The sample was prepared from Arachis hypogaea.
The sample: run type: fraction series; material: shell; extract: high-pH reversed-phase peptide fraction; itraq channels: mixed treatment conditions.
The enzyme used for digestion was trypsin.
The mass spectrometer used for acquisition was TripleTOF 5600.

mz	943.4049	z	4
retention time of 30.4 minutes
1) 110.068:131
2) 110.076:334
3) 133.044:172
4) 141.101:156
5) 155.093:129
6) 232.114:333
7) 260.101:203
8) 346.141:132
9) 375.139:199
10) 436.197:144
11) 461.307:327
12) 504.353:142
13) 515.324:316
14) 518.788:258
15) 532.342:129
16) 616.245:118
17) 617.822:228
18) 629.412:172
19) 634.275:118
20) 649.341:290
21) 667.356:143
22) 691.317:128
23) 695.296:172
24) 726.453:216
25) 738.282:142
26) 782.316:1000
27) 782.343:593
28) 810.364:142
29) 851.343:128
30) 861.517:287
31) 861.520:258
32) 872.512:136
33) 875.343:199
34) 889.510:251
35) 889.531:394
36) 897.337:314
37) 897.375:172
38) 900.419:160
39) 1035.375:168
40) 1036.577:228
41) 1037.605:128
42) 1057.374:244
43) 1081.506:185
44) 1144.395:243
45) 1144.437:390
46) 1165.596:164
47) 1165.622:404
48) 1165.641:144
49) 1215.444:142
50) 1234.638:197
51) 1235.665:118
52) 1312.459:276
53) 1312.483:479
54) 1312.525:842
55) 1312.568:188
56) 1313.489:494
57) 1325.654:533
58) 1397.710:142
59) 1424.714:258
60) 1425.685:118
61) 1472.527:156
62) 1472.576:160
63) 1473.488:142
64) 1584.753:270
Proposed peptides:
1. (itraq8)-RAPPYFEC(cam)VC(cam)VDTFDHC(cam)PASC(cam)N(deam)SC(cam)VC(cam)TR - confident
Calculated monoisotopic mass: 3769.5817 Da
Mass error: +2.3 ppm
Matched intensity: 50%
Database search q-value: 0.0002
Precursor neutral mass: 3769.590 Da
Ion assignments:
| m/z | ion |
|---|---|
| 436.197 | y3 |
| 695.296 | y5 |
| 782.316 | y6 |
| 897.337 | y7 |
| 1057.374 | y8 |
| 1144.437 | y9 |
| 1215.444 | y10 |
| 1312.525 | y11 |
| 1472.527 | y12 |
| 461.307 | b1 |
| 532.342 | b2 |
| 629.412 | b3 |
| 726.453 | b4 |
| 889.510 | b5 |
| 1036.577 | b6 |
| 518.788 | b6++ |
| 1165.622 | b7 |
| 1325.654 | b8 |
| 1424.714 | b9 |
| 1584.753 | b10 |
| 1081.506 | b15++ |
| 1035.375 | y17-H2O++ |
| 515.324 | b2-NH3 |
| 504.353 | a2 |
| 861.520 | a5 |
| 110.068 | imm H |
| 133.044 | imm C(cam) |